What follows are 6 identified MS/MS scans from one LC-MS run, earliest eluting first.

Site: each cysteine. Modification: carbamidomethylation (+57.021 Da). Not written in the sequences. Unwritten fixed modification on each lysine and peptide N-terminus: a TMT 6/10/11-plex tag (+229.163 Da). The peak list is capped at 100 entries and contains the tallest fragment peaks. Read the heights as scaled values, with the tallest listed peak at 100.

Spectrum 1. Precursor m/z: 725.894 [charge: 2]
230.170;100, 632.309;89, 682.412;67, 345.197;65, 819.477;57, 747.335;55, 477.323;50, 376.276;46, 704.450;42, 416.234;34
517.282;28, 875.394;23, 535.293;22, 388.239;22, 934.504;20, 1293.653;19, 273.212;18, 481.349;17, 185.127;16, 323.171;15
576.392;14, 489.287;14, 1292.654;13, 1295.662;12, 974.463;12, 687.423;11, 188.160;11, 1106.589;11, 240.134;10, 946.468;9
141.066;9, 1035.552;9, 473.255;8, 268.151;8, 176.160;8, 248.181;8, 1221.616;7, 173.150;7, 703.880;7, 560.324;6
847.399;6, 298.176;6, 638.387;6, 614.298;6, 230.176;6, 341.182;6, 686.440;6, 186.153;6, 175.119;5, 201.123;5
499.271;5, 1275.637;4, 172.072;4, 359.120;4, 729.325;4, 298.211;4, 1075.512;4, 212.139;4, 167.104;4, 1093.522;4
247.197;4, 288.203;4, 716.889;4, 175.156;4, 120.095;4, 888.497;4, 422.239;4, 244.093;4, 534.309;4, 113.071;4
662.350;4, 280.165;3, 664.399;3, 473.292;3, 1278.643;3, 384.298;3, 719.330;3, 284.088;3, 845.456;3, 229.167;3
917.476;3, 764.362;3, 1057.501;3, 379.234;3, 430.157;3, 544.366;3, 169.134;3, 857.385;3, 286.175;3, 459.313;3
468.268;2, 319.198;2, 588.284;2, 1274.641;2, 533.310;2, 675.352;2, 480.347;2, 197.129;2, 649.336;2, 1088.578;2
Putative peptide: DATN[+0.9840]DQVTK
Posterior probability: 0.99
Fragment ions: y1 376.28 | y2 477.32 | y3 576.39 | y4 704.45 | y5 819.48 | y6 934.50 | y7 1035.55 | y8 1106.59 | b1 345.20 | b2 416.23 | b3 517.28 | b4 632.31 | b5 747.34 | b6 875.39 | b7 974.46 | b8 1075.51 | y2-18 459.31 | y4-18 686.44 | y4-17 687.42 | y6-17 917.48 | y8-18 1088.58 | b3-18 499.27 | b4-18 614.30 | b5-18 729.33 | b6-18 857.39 | b8-18 1057.50 | a2 388.24 | a3 489.29 | a6 847.40 | a7 946.47 | precursor-18^2+ 716.89 | internal VT 201.12 | internal DQ 244.09 | internal N[+0.9840]DQ 359.12 | cleaved tag 230.17

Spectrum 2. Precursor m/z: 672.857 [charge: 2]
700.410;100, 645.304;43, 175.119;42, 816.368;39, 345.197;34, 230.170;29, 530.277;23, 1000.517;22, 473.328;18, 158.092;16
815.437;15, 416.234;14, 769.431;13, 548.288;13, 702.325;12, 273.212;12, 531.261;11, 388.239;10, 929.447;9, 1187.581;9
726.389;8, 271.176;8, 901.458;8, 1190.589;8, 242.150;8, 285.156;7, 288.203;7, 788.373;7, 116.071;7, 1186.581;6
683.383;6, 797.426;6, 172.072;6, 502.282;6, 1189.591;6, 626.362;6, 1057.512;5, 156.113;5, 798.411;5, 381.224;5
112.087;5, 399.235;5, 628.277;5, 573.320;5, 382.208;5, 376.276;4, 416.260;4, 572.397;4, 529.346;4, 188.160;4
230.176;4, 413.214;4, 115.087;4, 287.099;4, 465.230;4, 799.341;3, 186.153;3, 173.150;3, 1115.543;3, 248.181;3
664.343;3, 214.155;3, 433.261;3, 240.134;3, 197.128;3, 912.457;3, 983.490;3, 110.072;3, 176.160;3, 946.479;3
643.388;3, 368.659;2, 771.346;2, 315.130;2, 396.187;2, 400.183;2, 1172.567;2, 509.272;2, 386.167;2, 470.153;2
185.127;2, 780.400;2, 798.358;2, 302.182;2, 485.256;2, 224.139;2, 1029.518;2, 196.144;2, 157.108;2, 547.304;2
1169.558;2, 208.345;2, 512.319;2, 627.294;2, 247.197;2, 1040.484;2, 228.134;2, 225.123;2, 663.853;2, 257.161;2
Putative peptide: DANN[+0.9840]GNLQLR
Posterior probability: 0.99
Fragment ions: y1 175.12 | y2 288.20 | y3 416.26 | y4 529.35 | y5 643.39 | y6 700.41 | y7 815.44 | y9 1000.52 | b1 345.20 | b2 416.23 | b3 530.28 | b4 645.30 | b5 702.33 | b6 816.37 | b7 929.45 | b8 1057.51 | y1-18 157.11 | y1-17 158.09 | y2-17 271.18 | y3-17 399.24 | y4-17 512.32 | y5-17 626.36 | y6-17 683.38 | y7-17 798.41 | y8-17 912.46 | y9-17 983.49 | b4-18 627.29 | b4-17 628.28 | b6-18 798.36 | b6-17 799.34 | b8-17 1040.48 | a2 388.24 | a3 502.28 | a6 788.37 | a7 901.46 | a8 1029.52 | precursor-18^2+ 663.85 | precursor-17^2+ 664.34 | internal GN 172.07 | internal LQ-28 214.16 | internal NL 228.13 | internal LQ 242.15 | internal GNL 285.16 | internal NN[+0.9840]G 287.10 | internal N[+0.9840]GNL 400.18 | internal GNLQ 413.21 | Imm-R-17 112.09 | cleaved tag 230.17

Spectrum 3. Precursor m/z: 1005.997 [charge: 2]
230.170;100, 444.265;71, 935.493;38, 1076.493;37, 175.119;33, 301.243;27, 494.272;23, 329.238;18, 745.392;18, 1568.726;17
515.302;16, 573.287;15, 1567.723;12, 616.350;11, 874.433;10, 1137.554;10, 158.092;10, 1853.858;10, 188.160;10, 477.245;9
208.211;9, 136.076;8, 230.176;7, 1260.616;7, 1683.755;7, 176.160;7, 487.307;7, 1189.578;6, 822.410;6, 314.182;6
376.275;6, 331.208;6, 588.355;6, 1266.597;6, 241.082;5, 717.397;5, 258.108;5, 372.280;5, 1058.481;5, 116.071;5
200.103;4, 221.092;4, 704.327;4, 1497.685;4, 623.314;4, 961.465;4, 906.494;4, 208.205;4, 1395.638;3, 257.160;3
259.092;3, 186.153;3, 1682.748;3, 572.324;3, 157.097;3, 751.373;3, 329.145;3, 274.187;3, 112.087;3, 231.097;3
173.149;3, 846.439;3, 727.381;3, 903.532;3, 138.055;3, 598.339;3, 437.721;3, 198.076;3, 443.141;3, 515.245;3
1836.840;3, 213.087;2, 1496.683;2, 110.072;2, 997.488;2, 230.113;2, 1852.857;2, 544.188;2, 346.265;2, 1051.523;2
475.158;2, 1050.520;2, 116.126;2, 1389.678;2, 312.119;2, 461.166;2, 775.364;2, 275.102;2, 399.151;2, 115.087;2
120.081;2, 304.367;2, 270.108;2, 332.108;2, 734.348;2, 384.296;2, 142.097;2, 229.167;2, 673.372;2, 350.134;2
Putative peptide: VDATEESDLAQQ[+0.9840]YGVR
Posterior probability: 0.98
Fragment ions: y1 175.12 | y2 274.19 | y3 331.21 | y4 494.27 | y5 623.31 | y6 751.37 | y7 822.41 | y8 935.49 | y9 1050.52 | y10 1137.55 | y11 1266.60 | y12 1395.64 | y13 1496.68 | y14 1567.72 | y15 1682.75 | b1 329.24 | b2 444.27 | b3 515.30 | b4 616.35 | b5 745.39 | b6 874.43 | b7 961.47 | b8 1076.49 | b9 1189.58 | b10 1260.62 | y1-17 158.09 | y2-17 257.16 | y3-17 314.18 | y4-17 477.25 | y6-17 734.35 | y14-18^2+ 775.36 | b4-18 598.34 | b5-18 727.38 | b8-18 1058.48 | a1 301.24 | a3 487.31 | a4 588.36 | a5 717.40 | a6 846.44 | precursor-17^2+ 997.49 | internal GV 157.10 | internal AQ 200.10 | internal TE-18 213.09 | internal YG 221.09 | internal QQ[+0.9840]-28 230.11 | internal TE 231.10 | internal EE-18 241.08 | internal QQ[+0.9840] 258.11 | internal EE 259.09 | internal AQQ[+0.9840] 329.15 | internal ESD 332.11 | internal Q[+0.9840]YG 350.13 | Imm-R-17 112.09 | Imm-Y 136.08 | cleaved tag 230.17 | y9 iso1 1051.52 | y13 iso1 1497.69 | y14 iso1 1568.73

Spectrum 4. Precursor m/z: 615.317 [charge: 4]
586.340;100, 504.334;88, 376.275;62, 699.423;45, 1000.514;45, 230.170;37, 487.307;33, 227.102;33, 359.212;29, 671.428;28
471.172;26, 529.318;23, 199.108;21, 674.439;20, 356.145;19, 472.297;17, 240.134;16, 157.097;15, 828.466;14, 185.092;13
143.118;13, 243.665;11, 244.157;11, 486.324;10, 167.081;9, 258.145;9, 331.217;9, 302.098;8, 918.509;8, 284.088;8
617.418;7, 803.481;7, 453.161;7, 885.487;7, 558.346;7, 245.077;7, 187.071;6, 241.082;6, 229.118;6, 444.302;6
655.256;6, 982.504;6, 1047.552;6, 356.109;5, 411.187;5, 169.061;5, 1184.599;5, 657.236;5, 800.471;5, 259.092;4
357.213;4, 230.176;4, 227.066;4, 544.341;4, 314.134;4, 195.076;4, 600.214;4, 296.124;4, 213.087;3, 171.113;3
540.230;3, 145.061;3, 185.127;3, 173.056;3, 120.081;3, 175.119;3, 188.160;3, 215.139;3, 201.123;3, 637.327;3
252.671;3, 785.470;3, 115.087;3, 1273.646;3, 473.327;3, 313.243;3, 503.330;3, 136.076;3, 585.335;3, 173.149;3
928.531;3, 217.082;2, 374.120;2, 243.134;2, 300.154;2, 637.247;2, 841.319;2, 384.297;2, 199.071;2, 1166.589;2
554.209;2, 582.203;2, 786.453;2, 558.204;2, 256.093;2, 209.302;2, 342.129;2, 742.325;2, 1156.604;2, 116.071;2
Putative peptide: ELGGLEGDPSPEEDEGIQK selected as M+1
Posterior probability: 0.99
Fragment ions: y1 376.28 | y2 504.33 | y2^2+ 252.67 | y3 617.42 | y4 674.44 | y5 803.48 | y6 918.51 | y7 1047.55 | y9 1273.65 | y9^2+ 637.33 | b1 359.21 | b2 472.30 | b3 529.32 | b4 586.34 | b5 699.42 | b6 828.47 | b7 885.49 | b8 1000.51 | b10 1184.60 | y2-18 486.32 | y2-17 487.31 | y2-17^2+ 244.16 | y5-18 785.47 | y5-17 786.45 | b8-18 982.50 | b10-18 1166.59 | a1 331.22 | a2 444.30 | a4 558.35 | a5 671.43 | a6 800.47 | a10 1156.60 | internal LG-28 143.12 | internal GD-28 145.06 | internal PS-28 157.10 | internal PS-18 167.08 | internal EG-18 169.06 | internal LG 171.11 | internal GD 173.06 | internal PS 185.09 | internal EG 187.07 | internal PE-28 199.11 | internal DP 213.09 | internal LE-28 215.14 | internal ED-28 217.08 | internal ED-18 227.07 | internal PE 227.10 | internal EE-18 241.08 | internal LE 243.13 | internal ED 245.08 | internal EE 259.09 | internal EGD-18 284.09 | internal SPE-18 296.12 | internal GLE 300.15 | internal EGD 302.10 | internal SPE 314.13 | internal EED-18 356.11 | internal PEE 356.15 | internal EED 374.12 | internal PSPE 411.19 | internal PEED 471.17 | internal PSPEE 540.23 | internal PEEDE 600.21 | internal PSPEED 655.26 | internal PEEDEG 657.24 | cleaved tag 230.17

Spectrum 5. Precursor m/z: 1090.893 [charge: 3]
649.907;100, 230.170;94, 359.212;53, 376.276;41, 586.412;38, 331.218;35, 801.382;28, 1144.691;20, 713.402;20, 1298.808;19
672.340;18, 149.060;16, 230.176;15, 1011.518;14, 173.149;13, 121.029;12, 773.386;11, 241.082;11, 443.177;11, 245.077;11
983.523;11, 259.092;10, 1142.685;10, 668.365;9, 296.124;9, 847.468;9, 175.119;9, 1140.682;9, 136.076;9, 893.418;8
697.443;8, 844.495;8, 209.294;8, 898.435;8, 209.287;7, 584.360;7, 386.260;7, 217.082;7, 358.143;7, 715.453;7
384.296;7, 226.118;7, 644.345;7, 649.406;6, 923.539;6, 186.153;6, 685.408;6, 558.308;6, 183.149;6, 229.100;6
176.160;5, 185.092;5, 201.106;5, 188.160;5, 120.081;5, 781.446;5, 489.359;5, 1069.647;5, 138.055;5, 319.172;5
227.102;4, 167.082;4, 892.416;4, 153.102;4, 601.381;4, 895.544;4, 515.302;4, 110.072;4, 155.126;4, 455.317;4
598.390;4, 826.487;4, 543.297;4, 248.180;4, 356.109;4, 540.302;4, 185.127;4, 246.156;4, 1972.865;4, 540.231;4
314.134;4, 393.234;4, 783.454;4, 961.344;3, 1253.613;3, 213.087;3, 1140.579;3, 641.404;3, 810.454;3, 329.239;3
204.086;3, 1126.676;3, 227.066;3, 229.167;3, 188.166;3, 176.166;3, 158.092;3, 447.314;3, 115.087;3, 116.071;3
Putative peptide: EPSEEPLPMETEEEDPKEEPIK selected as M+1
Posterior probability: 0.99
Fragment ions: y1 376.28 | y2 489.36 | y3 586.41 | y4 715.45 | y5 844.50 | y6^2+ 601.38 | y7 1298.81 | y7^2+ 649.91 | b1 359.21 | b3 543.30 | b4 672.34 | b5 801.38 | b6 898.44 | b7 1011.52 | y4-18 697.44 | y5-18 826.49 | a1 331.22 | a3 515.30 | a4 644.35 | a5 773.39 | a7 983.52 | internal PSE-18 296.12 | internal PSE 314.13 | internal PME 358.14 | internal PSEE 443.18 | internal PSEEP 540.23 | internal PKE 584.36 | internal PKEE 713.40 | internal PKEEP 810.45 | internal PKEEPI 923.54 | cleaved tag 230.17

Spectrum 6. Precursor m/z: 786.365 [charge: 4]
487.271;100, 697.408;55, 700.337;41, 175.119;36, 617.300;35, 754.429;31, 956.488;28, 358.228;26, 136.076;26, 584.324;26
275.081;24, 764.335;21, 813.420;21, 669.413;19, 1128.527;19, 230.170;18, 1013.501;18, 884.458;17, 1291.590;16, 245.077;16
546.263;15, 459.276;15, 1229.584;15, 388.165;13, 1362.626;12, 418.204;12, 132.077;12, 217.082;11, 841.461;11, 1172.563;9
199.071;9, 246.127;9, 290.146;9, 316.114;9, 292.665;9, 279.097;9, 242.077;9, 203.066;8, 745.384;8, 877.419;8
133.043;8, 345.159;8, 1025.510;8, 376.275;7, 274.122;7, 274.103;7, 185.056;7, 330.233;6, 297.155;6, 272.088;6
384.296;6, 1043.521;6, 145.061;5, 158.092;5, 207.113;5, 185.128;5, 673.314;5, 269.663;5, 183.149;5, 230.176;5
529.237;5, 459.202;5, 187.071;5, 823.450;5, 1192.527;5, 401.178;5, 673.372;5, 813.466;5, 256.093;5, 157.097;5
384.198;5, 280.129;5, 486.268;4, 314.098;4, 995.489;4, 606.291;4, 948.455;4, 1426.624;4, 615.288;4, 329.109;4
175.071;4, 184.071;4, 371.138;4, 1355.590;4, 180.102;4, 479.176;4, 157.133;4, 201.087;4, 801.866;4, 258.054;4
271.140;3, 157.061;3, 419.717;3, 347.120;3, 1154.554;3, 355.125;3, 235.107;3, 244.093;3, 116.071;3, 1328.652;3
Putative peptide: QEPLGSDSEGVNCLAYDEAIM[+15.9949]AQQDR selected as M+1
Posterior probability: 0.99
Fragment ions: y1 175.12 | y2 290.15 | y3 418.20 | y4 546.26 | y5 617.30 | y6 764.34 | y7 877.42 | y8 948.46 | y10 1192.53 | y11 1355.59 | y12 1426.62 | b1 358.23 | b2 487.27 | b3 584.32 | b4 697.41 | b5 754.43 | b6 841.46 | b7 956.49 | b8 1043.52 | b9 1172.56 | b10 1229.58 | b11 1328.65 | y1-17 158.09 | y3-17 401.18 | y4-17 529.24 | y6-64 700.34 | y7-64 813.42 | y8-64 884.46 | y9-64 1013.50 | y10-64 1128.53 | y11-64 1291.59 | y12-64 1362.63 | b6-18 823.45 | b8-18 1025.51 | b9-18 1154.55 | a1 330.23 | a2 459.28 | a4 669.41 | a6 813.47 | internal GS 145.06 | internal GV 157.10 | internal LA-28 157.13 | internal SD-28 175.07 | internal SD-18 185.06 | internal LA 185.13 | internal EG 187.07 | internal SE-18 199.07 | internal EA 201.09 | internal SD 203.07 | internal AY-28 207.11 | internal SE 217.08 | internal AY 235.11 | internal QD 244.09 | internal DE 245.08 | internal CL-28 246.13 | internal SEG-18 256.09 | internal GVN 271.14 | internal SEG 274.10 | internal CL 274.12 | internal NC 275.08 | internal YD 279.10 | internal DEA 316.11 | internal CLA 345.16 | internal GSDS 347.12 | internal NCL 388.17 | internal NCLA 459.20 | internal AYDE 479.18 | Imm-C(cam) 133.04 | Imm-Y 136.08 | cleaved tag 230.17

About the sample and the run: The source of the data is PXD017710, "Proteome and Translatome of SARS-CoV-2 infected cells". Organism of origin: Homo sapiens. Methanol/chloroform precipitation, urea lysis, LysC/trypsin digestion, C18 SepPak desalting, TMT labelling, pooling, high-pH reversed-phase fractionation (8 fractions); Q Exactive HF. Sample details: run type: fraction series; material: cells; fraction: 1. Protein cleavage by trypsin. Spectra were recorded on Q Exactive HF using HCD fragmentation.